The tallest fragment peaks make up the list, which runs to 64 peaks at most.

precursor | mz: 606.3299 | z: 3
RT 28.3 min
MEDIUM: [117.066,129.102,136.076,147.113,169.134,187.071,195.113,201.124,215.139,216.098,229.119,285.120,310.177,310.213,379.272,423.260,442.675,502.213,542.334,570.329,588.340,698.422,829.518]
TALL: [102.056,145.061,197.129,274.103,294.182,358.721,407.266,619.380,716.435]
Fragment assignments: 147.113 y1; 310.177 y2; 423.260 y3; 619.380 y5; 716.435 y6; 358.721 y6^2+; 829.518 y7; 145.061 b2; 274.103 b3; 502.213 b5; 129.102 y1-H2O; 117.066 a2; 169.134 int PV-CO; 187.071 int GE; 195.113 int PP; 197.129 int PV; 201.124 int ID-CO; 215.139 int IT; 216.098 int TN; 229.119 int ID; 294.182 int PPV; 310.213 int PVL; 407.266 int IPPV; 570.329 int PPVLY; 102.056 Imm-E; 136.076 Imm-Y
Peptide: SGEIDITNSAIPPVLYK (firm)
PTMs: none
Formula: C82H133N19O27
Monoisotopic mass: 1815.9618 Da
Matched intensity: 90%
Bond coverage: 9 of 16
Residues whose order the peaks leave open: S1-G2, I4-D5, I6-A10, P13-V14

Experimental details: Protease used: trypsin. Measured on Q Exactive.